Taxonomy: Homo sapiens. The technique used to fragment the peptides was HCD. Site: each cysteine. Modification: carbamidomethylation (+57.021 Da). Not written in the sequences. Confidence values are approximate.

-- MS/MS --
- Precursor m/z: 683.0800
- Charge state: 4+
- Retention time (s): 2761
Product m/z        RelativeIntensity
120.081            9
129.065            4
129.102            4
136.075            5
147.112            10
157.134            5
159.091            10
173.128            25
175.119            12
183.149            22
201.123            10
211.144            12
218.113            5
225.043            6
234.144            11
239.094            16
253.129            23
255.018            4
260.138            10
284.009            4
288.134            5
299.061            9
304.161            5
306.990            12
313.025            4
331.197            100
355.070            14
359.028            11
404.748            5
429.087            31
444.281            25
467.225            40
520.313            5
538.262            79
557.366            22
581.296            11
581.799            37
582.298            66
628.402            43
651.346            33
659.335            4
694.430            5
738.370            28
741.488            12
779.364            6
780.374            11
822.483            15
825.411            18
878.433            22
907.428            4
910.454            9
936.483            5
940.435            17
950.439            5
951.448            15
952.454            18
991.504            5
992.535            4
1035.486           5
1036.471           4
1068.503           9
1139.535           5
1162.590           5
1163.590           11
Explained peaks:
* 136.075 = Imm-Y
* 159.091 = Imm-W
* 175.119 = y1
* 304.161 = y2
* 467.225 = y3
* 538.262 = y4
* 581.296 = b5-H2O
* 651.346 = y5
* 825.411 = y7
* 910.454 = b8-H2O
* 940.435 = y8
* 1068.503 = y9
* 1139.535 = y10
Best match: (+42.01)-LQDTVESLSKTWCAQDSSLAYER (strong, 90%)
Molecular formula: C116H181N31O43S
Precursor error: +9.5 ppm
Intensity explained: 25%
Protein match: Bcl-2-like protein 15 (BCL2L15, Q5TBC7)
Species: Homo sapiens